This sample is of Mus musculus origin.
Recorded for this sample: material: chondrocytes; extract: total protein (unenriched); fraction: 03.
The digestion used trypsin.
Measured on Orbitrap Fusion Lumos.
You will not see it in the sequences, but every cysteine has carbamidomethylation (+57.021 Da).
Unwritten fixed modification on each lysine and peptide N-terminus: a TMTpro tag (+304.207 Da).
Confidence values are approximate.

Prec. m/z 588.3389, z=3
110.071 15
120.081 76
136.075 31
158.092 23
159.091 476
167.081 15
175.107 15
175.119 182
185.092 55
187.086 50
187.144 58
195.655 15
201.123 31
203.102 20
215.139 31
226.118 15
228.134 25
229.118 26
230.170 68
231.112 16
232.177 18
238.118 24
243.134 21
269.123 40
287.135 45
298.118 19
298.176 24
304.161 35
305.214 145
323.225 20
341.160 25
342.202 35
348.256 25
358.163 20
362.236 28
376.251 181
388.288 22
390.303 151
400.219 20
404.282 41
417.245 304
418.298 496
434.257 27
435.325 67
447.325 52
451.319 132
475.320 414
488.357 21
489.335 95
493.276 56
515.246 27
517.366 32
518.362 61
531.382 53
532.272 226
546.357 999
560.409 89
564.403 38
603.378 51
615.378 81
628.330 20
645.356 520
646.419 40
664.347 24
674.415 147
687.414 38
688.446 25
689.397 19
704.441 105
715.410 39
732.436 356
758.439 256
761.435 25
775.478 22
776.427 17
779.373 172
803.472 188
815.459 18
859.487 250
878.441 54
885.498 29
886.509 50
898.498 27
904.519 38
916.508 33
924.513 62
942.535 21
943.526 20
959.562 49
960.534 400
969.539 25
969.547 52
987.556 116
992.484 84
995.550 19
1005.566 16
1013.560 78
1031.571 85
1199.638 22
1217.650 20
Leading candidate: LQWATTILDIER
Conf.: 99%
Modifications: only the fixed ones
Theoretical neutral mass: 1761.9950 Da
Mass error: -0.1 ppm
Intensity explained: 67%
Bonds covered: 11 of 11
Protein: Transient receptor potential cation channel subfamily V member 4 (Trpv4, Q9EPK8)
Location: 735-746
Protein's organism: Mus musculus
Neutral mass: 1761.995 Da
Identified fragments:
y1	175.119
y2	304.161
y3	417.245
y4	532.272
y5	645.356
y6	758.439
y7	859.487
y8	960.534
y9	1031.571
y10	1217.650
b1	418.298
b2	546.357
b3	732.436
b4	803.472
b5	904.519
b6	1005.566
y1-NH3	158.092
y2-NH3	287.135
y3-NH3	400.219
y4-NH3	515.246
y5-NH3	628.330
y9-H2O	1013.560
y10-H2O	1199.638
y11-H2O 2+	664.347
b3-NH3	715.410
b5-H2O	886.509
b6-H2O	987.556
a1	390.303
a2	518.362
a3	704.441
a4	775.478
int TT-CO	175.107
int TT-H2O	185.092
int TI-CO	187.144
int LD-CO	201.123
int TT	203.102
int TI	215.139
int LD	229.118
int IE	243.134
int ILD	342.202
int DIE	358.163
imm. W	159.091
tag ion	305.214